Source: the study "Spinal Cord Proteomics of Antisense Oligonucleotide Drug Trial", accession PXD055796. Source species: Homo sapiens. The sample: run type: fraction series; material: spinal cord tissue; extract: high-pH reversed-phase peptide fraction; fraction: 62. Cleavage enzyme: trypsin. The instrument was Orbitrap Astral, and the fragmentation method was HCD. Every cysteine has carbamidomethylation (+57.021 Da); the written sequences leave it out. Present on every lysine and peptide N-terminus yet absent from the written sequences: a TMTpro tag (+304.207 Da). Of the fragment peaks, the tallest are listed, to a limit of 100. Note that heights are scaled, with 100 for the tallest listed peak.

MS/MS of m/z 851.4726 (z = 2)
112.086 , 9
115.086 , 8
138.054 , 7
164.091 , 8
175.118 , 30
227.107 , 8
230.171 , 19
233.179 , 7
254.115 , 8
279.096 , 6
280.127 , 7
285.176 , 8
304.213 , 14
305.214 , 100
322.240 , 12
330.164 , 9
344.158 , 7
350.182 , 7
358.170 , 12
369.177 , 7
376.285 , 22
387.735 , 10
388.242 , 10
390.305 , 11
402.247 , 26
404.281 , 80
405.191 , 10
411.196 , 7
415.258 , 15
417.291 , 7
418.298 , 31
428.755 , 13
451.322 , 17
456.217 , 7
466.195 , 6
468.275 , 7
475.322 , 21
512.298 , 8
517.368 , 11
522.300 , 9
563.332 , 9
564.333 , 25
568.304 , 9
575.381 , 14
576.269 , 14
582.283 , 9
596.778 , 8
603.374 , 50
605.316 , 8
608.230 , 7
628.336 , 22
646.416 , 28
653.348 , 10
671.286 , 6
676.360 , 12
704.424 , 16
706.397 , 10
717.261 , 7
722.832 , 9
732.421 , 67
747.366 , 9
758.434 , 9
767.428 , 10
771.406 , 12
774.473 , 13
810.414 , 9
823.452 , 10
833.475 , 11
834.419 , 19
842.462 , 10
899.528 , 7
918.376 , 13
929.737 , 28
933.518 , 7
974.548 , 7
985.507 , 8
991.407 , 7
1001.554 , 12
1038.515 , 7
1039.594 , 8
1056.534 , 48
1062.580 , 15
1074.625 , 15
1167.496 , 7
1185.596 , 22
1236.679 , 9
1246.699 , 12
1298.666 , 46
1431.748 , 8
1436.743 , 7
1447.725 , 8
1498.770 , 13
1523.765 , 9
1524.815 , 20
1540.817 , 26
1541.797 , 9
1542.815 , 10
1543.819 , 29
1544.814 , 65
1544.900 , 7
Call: VLEAGTQAPEGVAR
Certainty: near certain
Elemental formula: C67[13C]7H125N19[15N]2O24
Precursor error: -4.4 ppm
Cleavages seen: 8 of 13
Protein match: CDK5 regulatory subunit-associated protein 3 (CDK5RAP3, Q96JB5)
Taxon: Homo sapiens
Cleavage: one end was not made by the enzyme
Matched peaks:
* 305.214 = tag ion
* 404.281 = b1
* 1056.534 = y11
* 1298.666 = y13
* 175.118 = y1
* 646.416 = b3
* 402.247 = y4
* 628.336 = y6
* 1185.596 = y12
* 376.285 = a1
* 1074.625 = b8
* 774.473 = b5
* 358.170 = AGTQ internal
* 517.368 = b2
* 842.462 = prec-H2O(2+)
* 810.414 = y8-NH3
* 112.086 = imm(R-NH3)
* 985.507 = y10
* 1038.515 = y11-H2O